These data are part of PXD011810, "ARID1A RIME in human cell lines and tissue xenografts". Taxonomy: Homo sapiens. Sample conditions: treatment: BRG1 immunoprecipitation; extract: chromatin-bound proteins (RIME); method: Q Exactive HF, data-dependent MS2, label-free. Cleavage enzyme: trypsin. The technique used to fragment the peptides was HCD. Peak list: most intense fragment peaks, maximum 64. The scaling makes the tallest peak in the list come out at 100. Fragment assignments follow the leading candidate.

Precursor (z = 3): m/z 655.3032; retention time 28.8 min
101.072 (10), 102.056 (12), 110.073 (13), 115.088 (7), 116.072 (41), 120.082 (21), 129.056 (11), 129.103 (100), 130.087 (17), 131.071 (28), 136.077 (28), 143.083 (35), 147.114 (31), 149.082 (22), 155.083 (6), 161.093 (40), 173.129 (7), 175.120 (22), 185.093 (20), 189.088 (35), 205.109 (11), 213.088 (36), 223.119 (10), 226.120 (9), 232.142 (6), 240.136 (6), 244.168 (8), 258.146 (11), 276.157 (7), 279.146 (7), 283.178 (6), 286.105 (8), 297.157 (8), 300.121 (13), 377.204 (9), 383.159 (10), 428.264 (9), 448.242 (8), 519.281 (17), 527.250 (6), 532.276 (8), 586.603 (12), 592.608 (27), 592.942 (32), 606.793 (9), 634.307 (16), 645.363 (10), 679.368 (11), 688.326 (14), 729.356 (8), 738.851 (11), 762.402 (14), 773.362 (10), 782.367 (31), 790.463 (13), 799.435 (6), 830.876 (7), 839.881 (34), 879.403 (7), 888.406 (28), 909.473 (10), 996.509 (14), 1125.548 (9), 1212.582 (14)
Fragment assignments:
147.114	y1
276.157	y2
377.204	y3
448.242	y4
519.281	y5
634.307	y6
762.402	y7
909.473	y8
996.509	y9
1125.548	y10
1212.582	y11
606.793	y11++
688.326	y12++
738.851	y13++
782.367	y14++
839.881	y15++
888.406	y16++
592.608	y16+++
189.088	b2
129.103	y1-H2O
130.087	y1-NH3
773.362	y14-H2O++
830.876	y15-H2O++
879.403	y16-H2O++
383.159	b4-H2O
161.093	a2
258.146	a3
115.088	internal AA-CO
143.083	internal AA
185.093	internal PD-CO
213.088	internal PD
300.121	internal PDS
102.056	imm E
120.082	imm F
136.077	imm Y
592.942	y16+++ isotope
Peptide: STPDSTYSESFKDAATEK
How sure: very high, 99%
Next best: none
Mods: none
Mass error: +9.3 ppm
Matched intensity: 70%
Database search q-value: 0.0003
Order not shown by the fragments: S1-T2